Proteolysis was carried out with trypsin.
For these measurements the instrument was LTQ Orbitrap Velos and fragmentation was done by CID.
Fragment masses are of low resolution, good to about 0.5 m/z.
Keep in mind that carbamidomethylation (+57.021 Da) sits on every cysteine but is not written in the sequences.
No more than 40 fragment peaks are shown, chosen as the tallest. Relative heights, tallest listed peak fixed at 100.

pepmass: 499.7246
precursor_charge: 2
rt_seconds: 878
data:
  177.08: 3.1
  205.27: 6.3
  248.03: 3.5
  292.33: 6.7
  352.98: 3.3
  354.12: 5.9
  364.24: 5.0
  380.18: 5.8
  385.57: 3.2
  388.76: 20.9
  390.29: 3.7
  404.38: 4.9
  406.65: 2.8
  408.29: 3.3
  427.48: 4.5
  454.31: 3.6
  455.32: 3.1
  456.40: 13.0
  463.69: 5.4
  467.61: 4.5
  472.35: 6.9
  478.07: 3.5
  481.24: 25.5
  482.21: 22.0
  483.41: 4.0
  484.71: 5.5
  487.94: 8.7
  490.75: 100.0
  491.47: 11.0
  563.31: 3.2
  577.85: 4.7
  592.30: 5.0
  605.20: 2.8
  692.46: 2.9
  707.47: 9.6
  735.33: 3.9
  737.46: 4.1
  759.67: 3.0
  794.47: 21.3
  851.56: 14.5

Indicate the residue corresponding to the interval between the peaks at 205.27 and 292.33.
With a residue mass of 87.03, serine (S) matches the gap of 87.06.

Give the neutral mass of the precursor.
Subtract 1.00728 from the m/z and multiply the result by 2: 997.435 Da.

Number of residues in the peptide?
Residues: 10.

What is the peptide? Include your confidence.
FGSDSDAATK
Probability: 0.99
Other possibilities: none

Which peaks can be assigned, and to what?
precursor-H2O^2 490.75, y8 794.47, y8-H2O^2 388.76, y9 851.56, y7 707.47, b3 292.33, b2 205.27

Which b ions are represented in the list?
b2 and b3.

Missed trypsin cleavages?
No, none.

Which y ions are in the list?
y7, y8 and y9.

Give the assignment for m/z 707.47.
For m/z 707.47, the assignment is y7: the last 7 residues (DSDAATK), charge 1+.